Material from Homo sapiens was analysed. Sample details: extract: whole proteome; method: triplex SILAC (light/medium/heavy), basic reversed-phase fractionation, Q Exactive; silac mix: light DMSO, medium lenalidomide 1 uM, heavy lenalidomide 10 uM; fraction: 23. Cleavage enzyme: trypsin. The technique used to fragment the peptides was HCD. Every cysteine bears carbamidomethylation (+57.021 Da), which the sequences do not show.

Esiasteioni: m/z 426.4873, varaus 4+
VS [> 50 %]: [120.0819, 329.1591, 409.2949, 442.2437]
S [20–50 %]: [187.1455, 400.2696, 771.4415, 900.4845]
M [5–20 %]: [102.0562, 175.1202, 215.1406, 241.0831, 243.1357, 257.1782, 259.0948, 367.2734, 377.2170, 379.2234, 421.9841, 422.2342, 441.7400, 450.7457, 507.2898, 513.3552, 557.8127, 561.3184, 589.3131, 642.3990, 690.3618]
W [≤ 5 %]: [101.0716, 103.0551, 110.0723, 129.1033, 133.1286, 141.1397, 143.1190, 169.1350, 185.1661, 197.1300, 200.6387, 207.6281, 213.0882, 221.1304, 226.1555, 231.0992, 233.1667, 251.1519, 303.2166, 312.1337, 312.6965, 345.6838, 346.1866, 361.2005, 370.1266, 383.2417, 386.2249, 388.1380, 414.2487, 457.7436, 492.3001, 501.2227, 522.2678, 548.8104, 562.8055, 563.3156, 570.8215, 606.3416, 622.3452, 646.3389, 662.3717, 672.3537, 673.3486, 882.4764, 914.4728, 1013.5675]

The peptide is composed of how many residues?
Residue count: 14.

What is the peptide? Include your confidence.
RGDIFTLEEELPKR
Est. probability: 99%

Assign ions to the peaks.
y_1 = 175.1202 | y_2 = 303.2166 | y_3 = 400.2696 | y_3^2 = 200.6387 | y_4 = 513.3552 | y_4^2 = 257.1782 | y_5 = 642.3990 | y_6 = 771.4415 | y_6^2 = 386.2249 | y_7 = 900.4845 | y_7^2 = 450.7457 | y_8 = 1013.5675 | y_8^2 = 507.2898 | y_9^2 = 557.8127 | b_3 = 329.1591 | b_4 = 442.2437 | b_5 = 589.3131 | b_6 = 690.3618 | b_6^2 = 345.6838 | y_3-NH3 = 383.2417 | y_5-H2O^2 = 312.6965 | y_6-H2O^2 = 377.2170 | y_7-H2O = 882.4764 | y_7-H2O^2 = 441.7400 | y_9-H2O^2 = 548.8104 | y_10-H2O^2 = 622.3452 | b_3-NH3 = 312.1337 | b_6-H2O = 672.3537 | b_8-H2O = 914.4728 | b_8-H2O^2 = 457.7436 | b_9-H2O^2 = 522.2678 | a_4 = 414.2487 | a_5 = 561.3184 | a_6 = 662.3717 | precursor-H2O^4 = 421.9841 | precursor-NH3^4 = 422.2342 | internal TL-CO = 187.1455 | internal TL-H2O = 197.1300 | internal TL = 215.1406 | internal PK = 226.1555 | internal EE-CO = 231.0992 | internal EE-H2O = 241.0831 | internal LE = 243.1357 | internal EE = 259.0948 | internal EEE-H2O = 370.1266 | internal EEE = 388.1380 | internal LEEE = 501.2227 | imm(E) = 102.0562 | imm(F) = 120.0819

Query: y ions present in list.
y1, y2, y3, y4, y5, y6, y7, y8 and y9.

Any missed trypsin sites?
The peptide has 2, after R1 and K13.